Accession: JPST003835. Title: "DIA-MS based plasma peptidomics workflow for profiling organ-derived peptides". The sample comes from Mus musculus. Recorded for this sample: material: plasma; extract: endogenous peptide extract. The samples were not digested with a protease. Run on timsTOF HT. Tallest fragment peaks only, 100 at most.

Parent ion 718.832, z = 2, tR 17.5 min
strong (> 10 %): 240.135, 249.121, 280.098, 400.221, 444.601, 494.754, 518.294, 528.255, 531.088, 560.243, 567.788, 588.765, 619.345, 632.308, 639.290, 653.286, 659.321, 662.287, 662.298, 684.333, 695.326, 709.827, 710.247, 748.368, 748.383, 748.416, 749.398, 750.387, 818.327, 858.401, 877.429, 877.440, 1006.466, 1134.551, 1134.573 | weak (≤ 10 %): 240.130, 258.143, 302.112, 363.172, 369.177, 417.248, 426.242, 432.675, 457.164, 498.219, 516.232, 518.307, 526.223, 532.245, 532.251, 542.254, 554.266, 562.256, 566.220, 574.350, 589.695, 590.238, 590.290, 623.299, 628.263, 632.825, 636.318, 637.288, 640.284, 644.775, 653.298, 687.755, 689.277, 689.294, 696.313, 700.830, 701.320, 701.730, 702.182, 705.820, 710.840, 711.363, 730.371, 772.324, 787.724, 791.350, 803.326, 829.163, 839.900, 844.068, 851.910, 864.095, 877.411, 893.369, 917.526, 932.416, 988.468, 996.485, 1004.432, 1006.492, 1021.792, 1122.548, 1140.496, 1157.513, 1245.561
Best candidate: [+42.0106]-MEKEEETTREL (secure, 99%)
Calculated monoisotopic mass: 1435.6501 Da | Intensity explained: 48% | Bonds covered: 10 of 10 | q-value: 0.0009 | Source protein: AHNAK nucleoprotein (Ahnak, E9Q616) | Position in protein: 1-11 | Species: Mus musculus | Order not shown by the fragments: none
Ion assignments: int. EK-H2O (240.135), int. EK (258.143), y3-NH3 (400.221), y3 (417.248), int. EKEE (516.232), y4 (518.294), a4 (532.245), b4 (560.243), y9++ (567.788), b9++ (588.765), y5 (619.345), y10-H2O++ (623.299), y10++ (632.308), b10-NH3++ (644.775), b10++ (653.286), b5 (689.277), precursor-H2O++ (709.827), y6-H2O (730.371), y6 (748.383), b6 (818.327), y7 (877.429), y8-H2O (988.468), y8 (1006.466), y9 (1134.573)